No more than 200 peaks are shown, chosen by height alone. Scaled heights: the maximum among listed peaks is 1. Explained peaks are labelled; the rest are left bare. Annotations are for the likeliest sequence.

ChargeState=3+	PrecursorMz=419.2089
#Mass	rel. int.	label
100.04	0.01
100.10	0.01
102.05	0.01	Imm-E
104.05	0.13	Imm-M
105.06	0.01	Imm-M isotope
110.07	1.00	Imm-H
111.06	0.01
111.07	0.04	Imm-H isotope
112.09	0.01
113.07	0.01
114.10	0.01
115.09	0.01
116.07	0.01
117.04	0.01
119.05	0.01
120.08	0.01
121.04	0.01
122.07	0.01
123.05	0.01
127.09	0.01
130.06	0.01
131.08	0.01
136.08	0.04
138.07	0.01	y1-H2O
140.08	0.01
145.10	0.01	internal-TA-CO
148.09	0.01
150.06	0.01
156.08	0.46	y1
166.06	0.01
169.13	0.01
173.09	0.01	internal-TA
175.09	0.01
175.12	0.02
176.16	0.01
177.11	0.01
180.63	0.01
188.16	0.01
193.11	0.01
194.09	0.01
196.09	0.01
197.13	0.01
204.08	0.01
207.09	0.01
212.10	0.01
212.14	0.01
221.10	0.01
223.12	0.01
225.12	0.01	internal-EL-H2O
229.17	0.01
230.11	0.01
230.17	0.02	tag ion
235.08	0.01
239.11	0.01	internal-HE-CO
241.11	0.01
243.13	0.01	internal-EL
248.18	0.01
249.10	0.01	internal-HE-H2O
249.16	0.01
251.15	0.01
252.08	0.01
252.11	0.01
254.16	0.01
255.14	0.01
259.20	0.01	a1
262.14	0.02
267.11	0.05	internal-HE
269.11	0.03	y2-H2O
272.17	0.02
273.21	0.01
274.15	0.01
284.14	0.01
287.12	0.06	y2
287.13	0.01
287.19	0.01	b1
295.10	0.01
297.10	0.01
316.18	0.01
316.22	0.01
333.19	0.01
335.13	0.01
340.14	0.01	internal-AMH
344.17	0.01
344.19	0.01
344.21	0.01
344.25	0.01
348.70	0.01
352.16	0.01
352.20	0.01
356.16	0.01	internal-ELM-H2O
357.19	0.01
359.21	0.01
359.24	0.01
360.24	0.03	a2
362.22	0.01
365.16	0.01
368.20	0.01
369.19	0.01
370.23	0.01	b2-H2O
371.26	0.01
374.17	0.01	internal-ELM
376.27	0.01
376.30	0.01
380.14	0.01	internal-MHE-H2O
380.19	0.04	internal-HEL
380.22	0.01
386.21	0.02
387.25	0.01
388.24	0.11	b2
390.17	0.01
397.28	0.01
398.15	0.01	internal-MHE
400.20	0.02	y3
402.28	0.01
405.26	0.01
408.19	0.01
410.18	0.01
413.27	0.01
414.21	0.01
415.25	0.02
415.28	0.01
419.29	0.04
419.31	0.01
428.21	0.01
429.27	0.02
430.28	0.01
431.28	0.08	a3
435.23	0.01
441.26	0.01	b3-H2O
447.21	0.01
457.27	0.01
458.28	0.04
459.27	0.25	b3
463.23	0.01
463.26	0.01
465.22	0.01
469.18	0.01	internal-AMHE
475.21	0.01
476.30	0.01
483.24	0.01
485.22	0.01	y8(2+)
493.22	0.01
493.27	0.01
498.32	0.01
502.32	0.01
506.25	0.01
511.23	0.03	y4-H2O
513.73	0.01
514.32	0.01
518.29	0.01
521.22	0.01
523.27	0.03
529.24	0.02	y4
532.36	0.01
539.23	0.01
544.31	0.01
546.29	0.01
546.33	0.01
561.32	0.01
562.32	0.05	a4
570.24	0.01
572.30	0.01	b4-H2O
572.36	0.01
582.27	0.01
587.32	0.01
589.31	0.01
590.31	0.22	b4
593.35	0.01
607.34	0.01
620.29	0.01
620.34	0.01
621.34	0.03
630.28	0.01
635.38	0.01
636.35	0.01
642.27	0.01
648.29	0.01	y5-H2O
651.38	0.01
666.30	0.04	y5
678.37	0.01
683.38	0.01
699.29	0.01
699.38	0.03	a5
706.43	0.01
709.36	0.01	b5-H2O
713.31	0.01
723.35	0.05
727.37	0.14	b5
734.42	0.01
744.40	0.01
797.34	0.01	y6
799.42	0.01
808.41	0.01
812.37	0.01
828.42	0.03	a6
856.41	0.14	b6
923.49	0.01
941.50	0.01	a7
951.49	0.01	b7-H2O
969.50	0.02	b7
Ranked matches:
- (tmt)-GTAMHELMH (prob. 99%)
Modified residues: a TMT 6/10/11-plex tag on the N-terminus
Chemical formula: C50[13C]4H87N14[15N]O15S2
Calculated monoisotopic mass: 1254.6052 Da
Mass error: -0.3 ppm
Explained intensity: 82%
Cleavages seen: 8 of 8
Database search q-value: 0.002
Observed mass: 1254.605 Da
Order not fixed by the main ion series: none

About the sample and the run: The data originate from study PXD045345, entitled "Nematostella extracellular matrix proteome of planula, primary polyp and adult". The biological material was derived from Nematostella vectensis. Recorded for this sample: material: decellularized mesoglea (extracellular matrix). The digesting enzyme was trypsin. Source instrument: Q Exactive.